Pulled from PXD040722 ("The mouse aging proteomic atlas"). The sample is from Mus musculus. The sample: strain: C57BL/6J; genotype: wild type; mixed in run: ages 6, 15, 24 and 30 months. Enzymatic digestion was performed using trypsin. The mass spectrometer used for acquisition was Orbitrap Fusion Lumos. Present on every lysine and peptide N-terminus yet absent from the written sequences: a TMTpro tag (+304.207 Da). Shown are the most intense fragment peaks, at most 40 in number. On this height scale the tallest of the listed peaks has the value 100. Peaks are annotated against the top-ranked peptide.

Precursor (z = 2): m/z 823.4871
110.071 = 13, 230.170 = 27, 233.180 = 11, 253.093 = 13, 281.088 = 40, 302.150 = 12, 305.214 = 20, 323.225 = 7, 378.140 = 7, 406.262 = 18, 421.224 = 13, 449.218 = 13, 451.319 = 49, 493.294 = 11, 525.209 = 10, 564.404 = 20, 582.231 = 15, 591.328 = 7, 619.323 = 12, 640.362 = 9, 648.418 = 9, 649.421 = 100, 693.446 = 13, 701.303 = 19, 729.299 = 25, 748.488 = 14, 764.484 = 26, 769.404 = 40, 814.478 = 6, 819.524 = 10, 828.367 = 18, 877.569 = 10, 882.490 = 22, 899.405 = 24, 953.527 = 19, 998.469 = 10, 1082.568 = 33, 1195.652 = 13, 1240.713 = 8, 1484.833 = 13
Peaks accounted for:
451.319  y1 +K
564.404  y2 +L
693.446  y3 +E
764.484  y4 +A
877.569  y5 +I
1240.713  y8 +SFE
406.262  b1 +T
493.294  b2 +S
640.362  b3 +F
769.404  b4 +E
882.490  b5 +I
953.527  b6 +A
1082.568  b7 +E
1195.652  b8 +L
814.478  parent-H2O 2+
305.214  intact tag
What it could be:
1. TSFEIAELK (high, 99%)
Mods: only the fixed ones; Chemical formula: C63[13C]14H126N12[15N]4O22; Monoisotopic mass: 1644.9584 Da; Mass error: +0.8 ppm; Share of listed intensity explained: 42%; Bond coverage: 8 of 8; Order taken from the database: none